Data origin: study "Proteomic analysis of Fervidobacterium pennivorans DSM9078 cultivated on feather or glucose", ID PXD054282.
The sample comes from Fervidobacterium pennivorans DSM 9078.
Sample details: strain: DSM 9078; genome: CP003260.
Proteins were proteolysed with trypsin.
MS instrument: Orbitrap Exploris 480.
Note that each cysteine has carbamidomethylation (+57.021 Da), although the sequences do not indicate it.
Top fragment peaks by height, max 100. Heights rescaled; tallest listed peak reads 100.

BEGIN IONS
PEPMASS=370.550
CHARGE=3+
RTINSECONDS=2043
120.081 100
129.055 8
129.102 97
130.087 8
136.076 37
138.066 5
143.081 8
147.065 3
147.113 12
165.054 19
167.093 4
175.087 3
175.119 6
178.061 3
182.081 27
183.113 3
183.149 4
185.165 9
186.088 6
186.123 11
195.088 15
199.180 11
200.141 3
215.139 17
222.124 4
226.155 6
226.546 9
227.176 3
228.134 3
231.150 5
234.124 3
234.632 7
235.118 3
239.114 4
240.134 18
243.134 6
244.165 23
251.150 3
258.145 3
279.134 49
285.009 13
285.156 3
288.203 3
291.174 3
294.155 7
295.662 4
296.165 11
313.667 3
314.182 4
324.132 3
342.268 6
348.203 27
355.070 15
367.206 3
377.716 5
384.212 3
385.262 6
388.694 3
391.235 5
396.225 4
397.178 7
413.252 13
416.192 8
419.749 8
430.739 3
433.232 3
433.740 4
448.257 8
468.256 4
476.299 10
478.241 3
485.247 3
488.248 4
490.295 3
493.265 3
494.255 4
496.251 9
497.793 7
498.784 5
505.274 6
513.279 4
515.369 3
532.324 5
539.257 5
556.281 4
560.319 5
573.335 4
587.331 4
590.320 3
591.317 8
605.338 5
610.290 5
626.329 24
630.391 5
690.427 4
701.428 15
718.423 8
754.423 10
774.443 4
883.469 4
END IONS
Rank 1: ILEKPLHPY
Match probability: 0.99
Mods: none
Molecular formula: C54H84N12O13
Theoretical neutral mass: 1108.6281 Da
Bonds covered: 6 of 8
From protein: Oligopeptide/dipeptide ABC transporter, ATP-binding protein (Ferpe_0406, H9UAK3)
Location: 246-254
Taxon: Fervidobacterium pennivorans
Neutral mass: 1108.628 Da
Peptide ends: one end was not made by the enzyme
Order taken from the database: P5-L6
Fragment annotation:
- 136.076: immonium Y
- 182.081: y(1)
- 199.180: a(2)
- 227.176: b(2)
- 279.134: y(2)
- 313.667: y(5) 2+
- 377.716: y(6) 2+
- 416.192: y(3)
- 433.232: y(7)-H2O 2+
- 626.329: y(5)
- 754.423: y(6)
- 883.469: y(7)